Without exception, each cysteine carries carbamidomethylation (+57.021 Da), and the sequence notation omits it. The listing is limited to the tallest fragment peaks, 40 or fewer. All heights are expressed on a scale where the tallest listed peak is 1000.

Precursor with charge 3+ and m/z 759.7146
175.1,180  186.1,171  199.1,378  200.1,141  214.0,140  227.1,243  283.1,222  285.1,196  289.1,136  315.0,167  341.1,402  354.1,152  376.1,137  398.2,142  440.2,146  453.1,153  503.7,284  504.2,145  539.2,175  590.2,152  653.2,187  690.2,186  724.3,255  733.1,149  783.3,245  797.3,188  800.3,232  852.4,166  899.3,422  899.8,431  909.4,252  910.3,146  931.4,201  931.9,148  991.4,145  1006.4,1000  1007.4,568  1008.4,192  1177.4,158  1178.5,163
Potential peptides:
1. IINVASVSGQMGNPGQANYSAAK 99%
Mods: none
Monoisotopic mass: 2276.1219 Da
Mass error: +0.0 ppm
Share of listed intensity explained: 50%
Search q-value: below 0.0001
Protein's organism: Trichodesmium erythraeum
Neutral mass: 2276.122 Da
Residues whose order the peaks leave open: A5-M11, G12-N13, A21-K23
Fragment assignments: {"1006.4": "y10", "1007.4": "y10 iso1", "341.1": "b3", "199.1": "a2", "503.7": "y10^2+", "724.3": "y7", "909.4": "y9", "227.1": "b2", "653.2": "y6", "539.2": "y5", "852.4": "y8", "1177.4": "y12", "910.3": "y9 iso1", "440.2": "b4", "376.1": "y4", "289.1": "y3"}

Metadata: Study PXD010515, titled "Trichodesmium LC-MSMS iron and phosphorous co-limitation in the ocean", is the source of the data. The sample was obtained from Trichodesmium erythraeum IMS101. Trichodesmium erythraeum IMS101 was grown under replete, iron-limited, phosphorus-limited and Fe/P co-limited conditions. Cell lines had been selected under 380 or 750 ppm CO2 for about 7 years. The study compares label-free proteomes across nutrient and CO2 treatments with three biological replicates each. Sample details: strain: IMS101. The proteins underwent trypsin digestion. The peptides were measured on Orbitrap Fusion. Fragment m/z values are accurate only to about 0.5.